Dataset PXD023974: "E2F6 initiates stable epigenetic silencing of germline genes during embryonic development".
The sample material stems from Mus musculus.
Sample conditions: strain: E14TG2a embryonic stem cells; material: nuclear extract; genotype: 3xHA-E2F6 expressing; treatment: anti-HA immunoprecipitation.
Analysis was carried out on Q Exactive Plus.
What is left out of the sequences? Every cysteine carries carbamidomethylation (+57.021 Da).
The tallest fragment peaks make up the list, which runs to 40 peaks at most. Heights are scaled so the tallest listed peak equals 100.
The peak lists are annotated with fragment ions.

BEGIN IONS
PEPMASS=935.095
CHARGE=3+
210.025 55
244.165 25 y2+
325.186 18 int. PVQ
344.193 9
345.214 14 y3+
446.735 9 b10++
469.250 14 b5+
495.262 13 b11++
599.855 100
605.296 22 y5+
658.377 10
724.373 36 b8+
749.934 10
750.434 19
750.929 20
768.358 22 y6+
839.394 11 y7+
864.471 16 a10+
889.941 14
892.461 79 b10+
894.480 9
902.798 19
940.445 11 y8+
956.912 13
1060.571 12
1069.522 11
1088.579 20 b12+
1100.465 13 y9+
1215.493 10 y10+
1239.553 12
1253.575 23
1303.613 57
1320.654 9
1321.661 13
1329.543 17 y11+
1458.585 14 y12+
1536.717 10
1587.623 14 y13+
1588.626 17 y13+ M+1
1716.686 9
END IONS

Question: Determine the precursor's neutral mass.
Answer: Computed: 2802.263 Da. Method: (m/z − 1.00728) × 3.

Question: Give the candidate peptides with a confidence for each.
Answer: SPGRAPGTPAPVQEENDCTAYMETPK
Probability: 0.99
Lower-ranked matches: none

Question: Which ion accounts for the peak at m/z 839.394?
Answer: The ion y7+ accounts for m/z 839.394: the last 7 residues (AYMETPK), charge 1+.

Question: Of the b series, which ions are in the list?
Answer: b5, b8, b10, b11 and b12.

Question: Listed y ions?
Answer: y2, y3, y5, y6, y7, y8, y9, y10, y11, y12 and y13.